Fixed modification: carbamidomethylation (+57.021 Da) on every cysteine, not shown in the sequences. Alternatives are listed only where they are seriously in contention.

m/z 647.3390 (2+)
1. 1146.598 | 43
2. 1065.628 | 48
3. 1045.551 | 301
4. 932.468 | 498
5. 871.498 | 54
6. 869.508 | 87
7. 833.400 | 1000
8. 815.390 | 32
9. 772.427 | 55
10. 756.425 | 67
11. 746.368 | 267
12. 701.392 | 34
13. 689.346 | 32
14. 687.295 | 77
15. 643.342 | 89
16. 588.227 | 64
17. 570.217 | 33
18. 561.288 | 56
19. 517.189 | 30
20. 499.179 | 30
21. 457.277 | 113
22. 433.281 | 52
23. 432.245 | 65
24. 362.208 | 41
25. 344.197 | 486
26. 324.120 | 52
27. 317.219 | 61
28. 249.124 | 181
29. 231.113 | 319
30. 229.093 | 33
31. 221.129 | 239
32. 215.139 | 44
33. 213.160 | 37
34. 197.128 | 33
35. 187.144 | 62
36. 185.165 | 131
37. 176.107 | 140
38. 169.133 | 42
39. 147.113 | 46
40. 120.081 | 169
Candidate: FTLVSGQEDAVK
Confidence: 99%
Precursor mass error: +1.7 ppm
Intensity explained: 79%
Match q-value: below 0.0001
Source protein: Metallo-beta-lactamase domain-containing protein (KIW84_022515, A0A9D4YF41)
Taxon: Pisum sativum
Residues the ladder does not order: A10-V11
Marked peaks:
ion	m/z
imm. F	120.08
y1	147.11
int. LV-CO	185.17
int. TL-CO	187.14
int. TL-H2O	197.13
int. LV	213.16
int. TL	215.14
a2	221.13
b2-H2O	231.11
b2	249.12
y3	317.22
b3-H2O	344.20
b3	362.21
y4	432.25
y5	561.29
y6	689.35
y7	746.37
y8-H2O	815.39
y8	833.40
y9	932.47
y10	1045.55
y11	1146.60

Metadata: Sample: Lathyrus oleraceus. Conditions of this sample: material: chloroplast membrane fraction; extract: sucrose gradient membrane fraction, in-gel tryptic digest. Digestion: trypsin. Mass spectrometer used: Orbitrap Eclipse.